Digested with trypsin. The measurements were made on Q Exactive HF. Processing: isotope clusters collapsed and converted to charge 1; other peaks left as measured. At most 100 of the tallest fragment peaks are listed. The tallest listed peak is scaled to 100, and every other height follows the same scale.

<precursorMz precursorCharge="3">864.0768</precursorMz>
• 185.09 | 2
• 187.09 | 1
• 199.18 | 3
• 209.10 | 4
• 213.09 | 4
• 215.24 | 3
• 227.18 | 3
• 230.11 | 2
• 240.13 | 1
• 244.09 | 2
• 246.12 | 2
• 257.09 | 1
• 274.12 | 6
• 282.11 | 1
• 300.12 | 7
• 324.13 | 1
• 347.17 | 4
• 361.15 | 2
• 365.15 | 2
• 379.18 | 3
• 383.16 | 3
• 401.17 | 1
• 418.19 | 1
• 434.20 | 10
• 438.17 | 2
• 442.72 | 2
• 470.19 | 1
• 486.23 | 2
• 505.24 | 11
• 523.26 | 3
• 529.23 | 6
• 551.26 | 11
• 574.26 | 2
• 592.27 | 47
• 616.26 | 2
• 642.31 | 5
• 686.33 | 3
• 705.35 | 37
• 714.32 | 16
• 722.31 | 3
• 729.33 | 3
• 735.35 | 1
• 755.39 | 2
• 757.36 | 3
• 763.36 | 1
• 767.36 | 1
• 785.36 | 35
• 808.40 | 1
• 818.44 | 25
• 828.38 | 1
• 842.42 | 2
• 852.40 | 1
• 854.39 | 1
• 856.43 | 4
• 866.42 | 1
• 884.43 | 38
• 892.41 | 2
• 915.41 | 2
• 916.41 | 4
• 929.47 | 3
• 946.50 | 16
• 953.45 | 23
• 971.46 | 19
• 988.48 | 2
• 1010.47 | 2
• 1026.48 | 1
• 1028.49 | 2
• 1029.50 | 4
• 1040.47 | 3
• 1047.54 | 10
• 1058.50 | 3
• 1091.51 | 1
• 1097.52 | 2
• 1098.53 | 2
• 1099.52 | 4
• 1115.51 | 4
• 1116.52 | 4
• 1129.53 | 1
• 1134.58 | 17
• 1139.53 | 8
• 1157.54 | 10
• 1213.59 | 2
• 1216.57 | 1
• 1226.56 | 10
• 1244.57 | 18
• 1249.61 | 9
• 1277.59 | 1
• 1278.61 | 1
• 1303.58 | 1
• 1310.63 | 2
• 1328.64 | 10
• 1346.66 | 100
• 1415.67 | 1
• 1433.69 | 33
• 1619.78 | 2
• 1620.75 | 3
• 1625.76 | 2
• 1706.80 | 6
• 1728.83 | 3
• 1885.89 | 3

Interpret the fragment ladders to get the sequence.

The precursor at m/z 864.0768 with charge 3+ has a neutral mass of 2589.209 Da.

The y ions, taken from the C-terminus, build up from water plus a proton (19.018):
y 347.17: +328.15 = a gap (residues unknown)
y 434.20: +87.03 = S
y 505.24: +71.04 = A
y 592.27: +87.03 = S
y 705.35: +113.08 = L/I
y 818.44: +113.09 = L/I
y 946.50: +128.06 = Q
y 1047.54: +101.04 = T
y 1134.58: +87.04 = S
y 1249.61: +115.03 = D
y 1346.66: +97.05 = P
y 1433.69: +87.03 = S
y 1619.78: +186.09 = W
y 1706.80: +87.02 = S
Subtract the last y ion from the whole peptide (MH+): 883.42 = a gap (residues unknown)

From a start of one proton (1.007), the b ions read from the N-terminal end:
b2 209.10: +208.09 = perhaps A + H (order unknown)
b3 324.13: +115.03 = D
b 438.17: +114.04 = tentatively N, or G + G
b 551.26: +113.09 = L/I
b 714.32: +163.06 = Y
b 785.36: +71.04 = A
b 884.43: +99.07 = V
b 971.46: +87.03 = S
b 1157.54: +186.08 = W
b 1244.57: +87.03 = S
b 1885.89: +641.32 = a gap (residues unknown)

What the steps support is <gap 208.09>D<gap 114.04>LYAVSWSPDSTQLLSAS<gap 328.15>; they leave the rest open. Each L may be isoleucine.

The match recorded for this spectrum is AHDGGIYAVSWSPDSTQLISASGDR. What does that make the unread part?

Gap 208.09 -> AH (208.096)
Gap 114.04 -> GG (114.043)
Gap 328.15 -> GDR (328.150)
Whole peptide: calculated 2589.210 Da, measured 2589.209.

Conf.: 99%
Annotated peaks: y(13) at 1346.66; y(6) at 592.27; b(9) at 884.43; y(7) at 705.35; b(8) at 785.36; y(14) at 1433.69; y(8) at 818.44; b(10)-H2O at 953.45; b(10) at 971.46; b(12) at 1244.57; y(11) at 1134.58; y(9) at 946.50; b(7) at 714.32; y(5) at 505.24; b(6) at 551.26; y(10) at 1047.54; y(13)-H2O at 1328.64; y(4) at 434.20; b(12)-H2O at 1226.56; b(11) at 1157.54; y(12) at 1249.61; b(11)-H2O at 1139.53; int SPD at 300.12; y(16) at 1706.80; int SW at 274.12; int PDSTQ at 529.23; int PDSTQL at 642.31; int PD at 213.09; a(9) at 856.43; y(3) at 347.17; b(2) at 209.10; int LI-CO at 199.18; a(6) at 523.26; a(8) at 757.36; y(9)-NH3 at 929.47; a(7) at 686.33; b(18) at 1885.89; int LI at 227.18; int SW-CO at 246.12; int SWS at 361.15; y(15) at 1619.78; b(5) at 438.17; b(10)++ at 486.23; int SP at 185.09; b(9)++ at 442.72; int TQ at 230.11; y(6)-H2O at 574.26; int SPD-H2O at 282.11; a(12) at 1216.57; int PDST at 401.17; b(3) at 324.13; y(14)-H2O at 1415.67; b(9)-H2O at 866.42